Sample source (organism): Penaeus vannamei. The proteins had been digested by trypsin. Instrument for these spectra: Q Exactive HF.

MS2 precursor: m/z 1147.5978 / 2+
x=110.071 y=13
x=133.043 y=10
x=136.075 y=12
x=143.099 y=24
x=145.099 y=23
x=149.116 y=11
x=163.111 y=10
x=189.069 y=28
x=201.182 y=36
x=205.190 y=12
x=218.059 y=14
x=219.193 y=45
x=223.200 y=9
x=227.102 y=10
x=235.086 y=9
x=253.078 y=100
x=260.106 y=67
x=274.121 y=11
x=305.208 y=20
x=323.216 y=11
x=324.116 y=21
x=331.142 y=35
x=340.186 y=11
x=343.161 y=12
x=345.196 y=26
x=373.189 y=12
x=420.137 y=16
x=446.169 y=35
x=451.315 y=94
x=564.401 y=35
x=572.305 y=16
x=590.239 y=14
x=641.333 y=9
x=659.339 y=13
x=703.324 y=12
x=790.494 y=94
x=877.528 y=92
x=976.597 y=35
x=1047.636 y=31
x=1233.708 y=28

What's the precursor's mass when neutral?
A neutral mass of 2293.181 Da follows from (m/z − 1.00728) × 2.

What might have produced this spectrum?
MGAIC(cam)GLDGSVWAVSPELK(itraq8)
Certainty: confident

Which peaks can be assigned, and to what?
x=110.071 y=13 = n/a
x=133.043 y=10 = imm. C(cam)
x=136.075 y=12 = n/a
x=143.099 y=24 = n/a
x=145.099 y=23 = n/a
x=149.116 y=11 = n/a
x=163.111 y=10 = n/a
x=189.069 y=28 = b2
x=201.182 y=36 = n/a
x=205.190 y=12 = n/a
x=218.059 y=14 = int(C(cam)G)
x=219.193 y=45 = n/a
x=223.200 y=9 = n/a
x=227.102 y=10 = int(PE)
x=235.086 y=9 = n/a
x=253.078 y=100 = n/a
x=260.106 y=67 = b3
x=274.121 y=11 = int(IC(cam))
x=305.208 y=20 = n/a
x=323.216 y=11 = n/a
x=324.116 y=21 = n/a
x=331.142 y=35 = int(IC(cam)G)
x=340.186 y=11 = int(PEL)
x=343.161 y=12 = int(GLDG)
x=345.196 y=26 = a4
x=373.189 y=12 = b4
x=420.137 y=16 = n/a
x=446.169 y=35 = int(C(cam)GLD)
x=451.315 y=94 = y1
x=564.401 y=35 = y2
x=572.305 y=16 = n/a
x=590.239 y=14 = b6
x=641.333 y=9 = n/a
x=659.339 y=13 = n/a
x=703.324 y=12 = b7
x=790.494 y=94 = y4
x=877.528 y=92 = y5
x=976.597 y=35 = y6
x=1047.636 y=31 = y7
x=1233.708 y=28 = y8